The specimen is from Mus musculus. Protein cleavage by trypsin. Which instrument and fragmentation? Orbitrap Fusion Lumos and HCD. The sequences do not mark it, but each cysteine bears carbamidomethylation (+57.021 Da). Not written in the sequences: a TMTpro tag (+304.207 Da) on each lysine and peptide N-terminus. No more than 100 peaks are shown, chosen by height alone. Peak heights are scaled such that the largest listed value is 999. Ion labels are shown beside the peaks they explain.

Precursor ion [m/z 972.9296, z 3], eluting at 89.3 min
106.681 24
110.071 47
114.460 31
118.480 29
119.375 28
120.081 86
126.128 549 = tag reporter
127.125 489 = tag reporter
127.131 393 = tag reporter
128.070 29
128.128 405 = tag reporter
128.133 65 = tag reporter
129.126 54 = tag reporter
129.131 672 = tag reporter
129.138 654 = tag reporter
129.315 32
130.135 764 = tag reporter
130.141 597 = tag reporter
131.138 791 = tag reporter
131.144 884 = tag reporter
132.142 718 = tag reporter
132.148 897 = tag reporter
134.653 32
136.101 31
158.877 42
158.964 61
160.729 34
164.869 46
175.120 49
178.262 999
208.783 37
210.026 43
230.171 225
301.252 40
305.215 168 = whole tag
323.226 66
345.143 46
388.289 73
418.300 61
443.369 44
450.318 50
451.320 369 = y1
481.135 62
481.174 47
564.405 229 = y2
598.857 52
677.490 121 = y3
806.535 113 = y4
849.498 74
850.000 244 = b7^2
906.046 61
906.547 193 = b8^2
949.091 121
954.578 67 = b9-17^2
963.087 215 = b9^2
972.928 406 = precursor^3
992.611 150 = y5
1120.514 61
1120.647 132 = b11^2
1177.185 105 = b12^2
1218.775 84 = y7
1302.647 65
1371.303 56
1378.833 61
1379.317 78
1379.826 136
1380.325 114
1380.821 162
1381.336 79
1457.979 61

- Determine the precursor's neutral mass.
  That works out to 2915.767 Da: (m/z − 1.00728) × 3.

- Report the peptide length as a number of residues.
  It contains 14 residues.

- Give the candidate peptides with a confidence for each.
  KNNGKEDLIWEILK, 0.99

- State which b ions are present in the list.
  b7, b8, b9, b11 and b12.